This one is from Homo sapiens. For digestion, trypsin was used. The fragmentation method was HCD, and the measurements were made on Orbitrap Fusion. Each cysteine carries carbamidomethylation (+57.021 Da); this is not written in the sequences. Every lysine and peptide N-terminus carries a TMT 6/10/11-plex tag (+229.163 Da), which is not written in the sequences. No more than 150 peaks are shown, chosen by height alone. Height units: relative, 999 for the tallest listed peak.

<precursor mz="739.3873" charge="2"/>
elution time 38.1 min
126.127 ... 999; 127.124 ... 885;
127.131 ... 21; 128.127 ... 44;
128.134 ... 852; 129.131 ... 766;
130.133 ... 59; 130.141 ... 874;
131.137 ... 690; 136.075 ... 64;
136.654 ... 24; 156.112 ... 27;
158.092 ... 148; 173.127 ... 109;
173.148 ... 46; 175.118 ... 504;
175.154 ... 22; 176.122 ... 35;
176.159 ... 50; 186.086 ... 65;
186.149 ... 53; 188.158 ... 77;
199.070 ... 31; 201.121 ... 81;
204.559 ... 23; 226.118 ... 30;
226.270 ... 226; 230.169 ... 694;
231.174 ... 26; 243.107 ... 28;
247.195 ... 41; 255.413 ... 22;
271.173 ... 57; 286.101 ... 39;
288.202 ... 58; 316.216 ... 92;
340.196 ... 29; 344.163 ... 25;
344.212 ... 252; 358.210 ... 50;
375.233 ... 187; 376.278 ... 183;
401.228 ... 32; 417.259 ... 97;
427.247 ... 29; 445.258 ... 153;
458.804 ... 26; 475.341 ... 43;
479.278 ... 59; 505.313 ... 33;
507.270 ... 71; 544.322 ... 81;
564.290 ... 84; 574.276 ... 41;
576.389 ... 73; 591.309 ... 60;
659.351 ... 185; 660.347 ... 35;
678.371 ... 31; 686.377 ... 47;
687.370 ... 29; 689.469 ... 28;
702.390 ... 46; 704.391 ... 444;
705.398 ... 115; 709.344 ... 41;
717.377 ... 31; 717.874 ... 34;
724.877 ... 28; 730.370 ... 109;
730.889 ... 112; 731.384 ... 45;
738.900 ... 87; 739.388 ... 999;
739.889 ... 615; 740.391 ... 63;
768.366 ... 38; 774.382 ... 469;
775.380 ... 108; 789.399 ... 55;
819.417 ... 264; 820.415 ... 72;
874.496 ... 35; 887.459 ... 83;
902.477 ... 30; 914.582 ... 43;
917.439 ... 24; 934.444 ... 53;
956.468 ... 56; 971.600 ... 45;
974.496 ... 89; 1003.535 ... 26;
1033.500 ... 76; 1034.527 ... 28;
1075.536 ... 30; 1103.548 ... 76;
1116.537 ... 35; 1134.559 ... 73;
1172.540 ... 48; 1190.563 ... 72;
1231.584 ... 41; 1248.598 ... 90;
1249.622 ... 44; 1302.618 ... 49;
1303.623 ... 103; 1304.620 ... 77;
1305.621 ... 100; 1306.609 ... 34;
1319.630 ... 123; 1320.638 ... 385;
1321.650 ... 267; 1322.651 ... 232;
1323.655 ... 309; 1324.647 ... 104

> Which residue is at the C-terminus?
Arginine, symbol R.

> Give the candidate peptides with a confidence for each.
1. NTVDDISESLR (very high)

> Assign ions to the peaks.
  175.118 y1
  288.202 y2
  375.233 y3
  591.309 y5
  704.391 y6
  819.417 y7
  934.444 y8
  1033.500 y9
  1134.559 y10
  344.212 b1
  445.258 b2
  544.322 b3
  659.351 b4
  774.382 b5
  887.459 b6
  974.496 b7
  1103.548 b8
  1190.563 b9
  158.092 y1-NH3
  271.173 y2-NH3
  358.210 y3-NH3
  574.276 y5-NH3
  686.377 y6-H2O
  687.370 y6-NH3
  1116.537 y10-H2O
  427.247 b2-H2O
  316.216 a1
  417.259 a2
  1075.536 a8
  739.388 parent^2
  173.127 int(TV-CO)
  201.121 int(TV)
  230.169 whole tag
  126.127 tag reporter
  127.124 tag reporter
  127.131 tag reporter
  128.127 tag reporter
  128.134 tag reporter
  129.131 tag reporter
  130.133 tag reporter
  130.141 tag reporter
  131.137 tag reporter
  176.122 y1 13C
  231.174 whole tag 13C
  705.398 y6 13C
  739.889 parent^2 13C
  740.391 parent^2 13C2
  775.380 b5 13C
  820.415 y7 13C